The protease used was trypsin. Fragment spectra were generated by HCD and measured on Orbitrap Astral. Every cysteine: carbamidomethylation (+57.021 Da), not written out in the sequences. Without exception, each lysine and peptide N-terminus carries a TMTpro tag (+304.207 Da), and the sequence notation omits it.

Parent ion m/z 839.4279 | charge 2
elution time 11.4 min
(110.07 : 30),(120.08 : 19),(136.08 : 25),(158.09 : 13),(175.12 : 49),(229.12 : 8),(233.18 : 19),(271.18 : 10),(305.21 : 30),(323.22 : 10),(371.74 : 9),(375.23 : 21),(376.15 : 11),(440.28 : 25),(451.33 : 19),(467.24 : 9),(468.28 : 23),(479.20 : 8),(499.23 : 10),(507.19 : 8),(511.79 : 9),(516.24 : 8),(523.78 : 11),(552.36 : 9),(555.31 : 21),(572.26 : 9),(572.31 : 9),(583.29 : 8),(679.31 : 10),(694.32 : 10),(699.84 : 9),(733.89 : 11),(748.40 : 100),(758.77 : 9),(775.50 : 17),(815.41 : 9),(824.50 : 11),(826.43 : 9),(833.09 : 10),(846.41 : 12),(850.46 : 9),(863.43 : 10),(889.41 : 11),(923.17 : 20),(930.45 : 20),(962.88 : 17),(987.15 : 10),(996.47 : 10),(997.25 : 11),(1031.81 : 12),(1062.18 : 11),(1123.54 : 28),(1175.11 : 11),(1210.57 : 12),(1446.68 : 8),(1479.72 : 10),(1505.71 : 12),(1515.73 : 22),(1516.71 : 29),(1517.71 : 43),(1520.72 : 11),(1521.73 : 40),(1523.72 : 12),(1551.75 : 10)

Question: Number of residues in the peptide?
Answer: Residues: 11.

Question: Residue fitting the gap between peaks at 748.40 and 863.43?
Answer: Here the gap is 115.03, a match for aspartate (D) with its residue mass of 115.03.

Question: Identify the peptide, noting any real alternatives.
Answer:
- YSPYDMLESIR (99%)

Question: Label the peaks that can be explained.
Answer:
748.40 y6+
175.12 y1+
305.21 cleaved tag
1123.54 y9+
440.28 a1+
136.08 imm Y
468.28 b1+
555.31 b2+
375.23 y3+
930.45 b5+
158.09 y1-NH3+
1210.57 y10+
376.15 internal-PYD
863.43 y7+
271.18 y2-NH3+
507.19 internal-PYDM

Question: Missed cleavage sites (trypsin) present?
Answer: There are none.

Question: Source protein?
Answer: Annexin A2 (ANXA2, P07355), residues 235 to 245 (shared; other genes: 1).

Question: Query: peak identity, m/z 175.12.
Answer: Assignment for m/z 175.12: y1+, i.e. the last residue (R), charge 1+.